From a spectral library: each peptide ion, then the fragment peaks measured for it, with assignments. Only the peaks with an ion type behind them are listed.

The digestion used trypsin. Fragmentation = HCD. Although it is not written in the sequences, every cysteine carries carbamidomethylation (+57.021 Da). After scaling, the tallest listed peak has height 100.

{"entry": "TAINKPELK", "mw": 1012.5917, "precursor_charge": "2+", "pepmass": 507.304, "masses": [145.097,728.430,129.102,486.293,173.092,841.515,147.113,260.197,130.086,421.260,228.134,614.386,456.781,243.145,364.719,340.187,711.405,468.277,286.177,754.409,912.544], "heights": [100,84,80,73,73,67,65,56,45,32,21,19,18,14,14,12,11,10,9,9,7], "ion": ["a2","y6","y1-H2O","y4","b2","y7","y1","y2","y1-NH3","y7++","internal IN","y5","y8++","internal NK","y6++","internal PEL","y6-NH3","y4-H2O","b3","b7","y8"]}
Reliability: 0.99

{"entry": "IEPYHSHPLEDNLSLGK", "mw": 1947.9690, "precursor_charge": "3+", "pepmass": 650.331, "masses": [215.139,853.928,1085.581,243.133,569.620,129.102,204.134,110.072,147.113,543.298,723.870,875.444,136.075,805.396,317.219,102.055,398.182,404.250], "heights": [100,63,46,43,43,35,33,31,29,27,27,25,20,17,14,12,11,11], "ion": ["a2","y15++","y10","b2","y15+++","y1-H2O","y2","imm(H)","y1","y10++","y13++","y8","imm(Y)","y14++","y3","imm(E)","internal PYH","y4"]}
Reliability: 0.99